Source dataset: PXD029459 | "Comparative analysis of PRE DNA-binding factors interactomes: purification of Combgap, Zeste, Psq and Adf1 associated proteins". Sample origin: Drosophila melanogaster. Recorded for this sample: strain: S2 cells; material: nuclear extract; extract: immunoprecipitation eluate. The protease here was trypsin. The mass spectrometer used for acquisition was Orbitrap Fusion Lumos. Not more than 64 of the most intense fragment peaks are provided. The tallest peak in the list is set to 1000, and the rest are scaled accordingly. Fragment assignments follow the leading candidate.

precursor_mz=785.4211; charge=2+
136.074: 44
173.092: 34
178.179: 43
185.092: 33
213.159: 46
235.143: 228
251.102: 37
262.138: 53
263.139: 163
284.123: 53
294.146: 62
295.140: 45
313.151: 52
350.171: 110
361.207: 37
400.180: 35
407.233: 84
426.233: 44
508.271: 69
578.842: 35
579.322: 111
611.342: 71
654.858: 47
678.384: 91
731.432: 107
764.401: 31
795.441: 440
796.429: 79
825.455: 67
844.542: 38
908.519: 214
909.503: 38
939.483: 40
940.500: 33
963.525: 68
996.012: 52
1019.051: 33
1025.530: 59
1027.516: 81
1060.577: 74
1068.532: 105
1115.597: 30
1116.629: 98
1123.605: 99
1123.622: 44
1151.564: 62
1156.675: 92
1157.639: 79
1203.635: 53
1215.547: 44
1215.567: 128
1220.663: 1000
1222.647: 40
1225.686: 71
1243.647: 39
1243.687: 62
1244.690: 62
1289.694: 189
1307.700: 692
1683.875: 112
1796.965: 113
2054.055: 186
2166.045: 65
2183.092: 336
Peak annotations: 294.146 (y2 +M[+15.9949]K), 407.233 (y3 +L), 795.441 (y7), 908.519 (y8 +I), 1123.622 (y10 +SQ), 1220.663 (y11 +P), 1307.700 (y12 +S), 263.139 (b2 +VY), 350.171 (b3 +S), 1156.675 (y11-CH4SO), 1203.635 (y11-NH3), 1289.694 (y12-H2O), 235.143 (a2), 185.092 (int SP), 251.102 (int YS), 295.140 (int PSQ-H2O), 313.151 (int PSQ), 400.180 (int SPSQ), 426.233 (int PSQI), 136.074 (imm(Y))
Rank 1: VYSPSQIGAFILM[+15.9949]K (99%)
Modified residues: oxidation on M13
Calculated mass: 1568.8273 Da
Precursor error: +0.3 ppm
Backbone bonds with an ion: 7 of 13
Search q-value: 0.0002
Protein match: Heat shock 70 kDa protein cognate 5 (Hsc70-5, P29845)
Species: Drosophila melanogaster
Precursor neutral mass: 1568.828 Da
Residues whose order the peaks leave open: V1-Y2, S5-Q6, G8-I11, M13-K14